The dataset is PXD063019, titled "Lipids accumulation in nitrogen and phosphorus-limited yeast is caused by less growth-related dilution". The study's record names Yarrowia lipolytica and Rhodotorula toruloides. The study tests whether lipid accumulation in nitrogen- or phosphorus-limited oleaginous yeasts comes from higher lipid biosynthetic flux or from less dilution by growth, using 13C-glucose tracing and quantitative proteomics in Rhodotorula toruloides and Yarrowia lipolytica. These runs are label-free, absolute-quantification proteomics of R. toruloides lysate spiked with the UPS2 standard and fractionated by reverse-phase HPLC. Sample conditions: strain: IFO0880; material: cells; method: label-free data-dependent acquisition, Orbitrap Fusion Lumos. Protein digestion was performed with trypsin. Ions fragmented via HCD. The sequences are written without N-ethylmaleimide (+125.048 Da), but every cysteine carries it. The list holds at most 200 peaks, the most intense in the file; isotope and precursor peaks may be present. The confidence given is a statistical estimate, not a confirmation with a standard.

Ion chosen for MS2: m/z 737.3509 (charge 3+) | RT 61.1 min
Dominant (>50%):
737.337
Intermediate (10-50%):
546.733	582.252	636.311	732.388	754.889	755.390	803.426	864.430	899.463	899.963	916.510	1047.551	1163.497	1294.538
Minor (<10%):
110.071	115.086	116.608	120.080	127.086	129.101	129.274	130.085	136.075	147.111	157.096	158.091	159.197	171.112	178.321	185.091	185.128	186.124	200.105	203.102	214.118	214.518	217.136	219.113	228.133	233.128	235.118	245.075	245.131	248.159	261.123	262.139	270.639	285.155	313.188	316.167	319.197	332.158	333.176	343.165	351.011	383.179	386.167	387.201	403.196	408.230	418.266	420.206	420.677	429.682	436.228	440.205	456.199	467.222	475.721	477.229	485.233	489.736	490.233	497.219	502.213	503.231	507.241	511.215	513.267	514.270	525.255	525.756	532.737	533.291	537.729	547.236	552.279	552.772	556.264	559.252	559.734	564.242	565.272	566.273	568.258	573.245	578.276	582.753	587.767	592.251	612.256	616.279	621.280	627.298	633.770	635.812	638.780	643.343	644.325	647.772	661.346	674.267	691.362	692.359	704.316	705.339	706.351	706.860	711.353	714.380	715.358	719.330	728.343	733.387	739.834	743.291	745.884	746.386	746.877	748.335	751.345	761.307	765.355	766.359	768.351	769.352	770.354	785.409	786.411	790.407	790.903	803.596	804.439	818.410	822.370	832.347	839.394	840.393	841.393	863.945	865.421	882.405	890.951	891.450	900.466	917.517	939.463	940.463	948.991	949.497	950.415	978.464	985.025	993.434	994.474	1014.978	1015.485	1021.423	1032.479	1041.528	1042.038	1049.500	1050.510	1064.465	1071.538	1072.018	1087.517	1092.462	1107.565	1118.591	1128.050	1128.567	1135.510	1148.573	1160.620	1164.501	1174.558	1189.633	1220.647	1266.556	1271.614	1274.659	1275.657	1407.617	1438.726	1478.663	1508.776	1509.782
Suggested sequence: ADRDESSPYAAMLAAQDVATK (prob. 99%)
Modified residues: none | Elemental formula: C92H148N26O35S | Precursor error: -0.6 ppm | Share of listed intensity explained: 44% | Bonds covered: 14 of 20 | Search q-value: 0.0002 | Order taken from the database: A1-S7
Explained peaks: 147.11 -> y1; 248.16 -> y2; 319.20 -> y3; 418.27 -> y4; 533.29 -> y5; 661.35 -> y6; 732.39 -> y7; 803.43 -> y8; 916.51 -> y9; 1047.55 -> y10; 1118.59 -> y11; 1189.63 -> y12; 761.31 -> b7; 429.68 -> b8(2+); 1021.42 -> b9; 511.22 -> b9(2+); 1092.46 -> b10; 546.73 -> b10(2+); 1163.50 -> b11; 582.25 -> b11(2+); 1294.54 -> b12; 647.77 -> b12(2+); 1407.62 -> b13; 704.32 -> b13(2+); 1478.66 -> b14; 739.83 -> b14(2+); 1032.48 -> b20(2+); 129.10 -> y1-H2O; 130.09 -> y1-NH3; 643.34 -> y6-H2O; 644.33 -> y6-NH3; 714.38 -> y7-H2O; 715.36 -> y7-NH3; 785.41 -> y8-H2O; 743.29 -> b7-H2O; 420.68 -> b8-H2O(2+); 502.21 -> b9-H2O(2+); 537.73 -> b10-H2O(2+); 573.25 -> b11-H2O(2+); 993.43 -> a9; 1064.47 -> a10; 157.10 -> int SP-CO; 171.11 -> int VA; 185.09 -> int SP; 185.13 -> int LA; 200.11 -> int AQ; 217.14 -> int ML-CO; 233.13 -> int PY-CO; 245.08 -> int DE; 245.13 -> int ML; 261.12 -> int PY; 316.17 -> int AML; 332.16 -> int PYA; 386.17 -> int AAQD; 403.20 -> int PYAA; 136.08 -> immonium Y; 547.24 -> b10(2+) isotope; 582.75 -> b11(2+) isotope; 733.39 -> y7 isotope; 917.52 -> y9 isotope; 1164.50 -> b11 isotope